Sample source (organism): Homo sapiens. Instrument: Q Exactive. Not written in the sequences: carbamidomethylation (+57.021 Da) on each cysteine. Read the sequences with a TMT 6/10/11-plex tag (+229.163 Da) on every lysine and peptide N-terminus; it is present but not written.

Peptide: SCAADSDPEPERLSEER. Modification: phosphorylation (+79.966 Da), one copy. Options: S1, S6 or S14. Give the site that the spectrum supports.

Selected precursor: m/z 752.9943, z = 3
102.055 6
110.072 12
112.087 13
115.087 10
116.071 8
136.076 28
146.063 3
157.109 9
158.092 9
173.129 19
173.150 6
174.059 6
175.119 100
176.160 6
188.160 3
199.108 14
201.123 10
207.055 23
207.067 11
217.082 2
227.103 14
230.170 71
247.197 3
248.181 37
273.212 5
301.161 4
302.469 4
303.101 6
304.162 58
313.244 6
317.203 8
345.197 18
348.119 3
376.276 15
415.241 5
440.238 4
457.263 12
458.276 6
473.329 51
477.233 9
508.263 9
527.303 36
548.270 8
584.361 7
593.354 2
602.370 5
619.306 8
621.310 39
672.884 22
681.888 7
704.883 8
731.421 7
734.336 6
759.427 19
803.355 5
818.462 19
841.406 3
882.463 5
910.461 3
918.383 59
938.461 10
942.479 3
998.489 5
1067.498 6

Supporting ion data: b1 at 317.203, b2 at 477.233 and b3 at 548.270. Fit: S6, not S1. Ion evidence (y8^2 at 508.263 and y10^2 at 621.310) fits S6, not S14. With the modification at S6, the peptide reads SCAADS[Phospho]DPEPERLSEER.

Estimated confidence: almost certain
Peak labels:
y1 175.119
cleaved tag 230.170
b7-98 918.383
y2 304.162
y10^2 621.310
immonium R-17 112.087
y1-17 158.092
b2 477.233
y1-18 157.109
y8^2 508.263
b3 548.270
b1 317.203
b4 619.306
immonium E 102.055
b5 734.336
b6-98 803.355
y8-17 998.489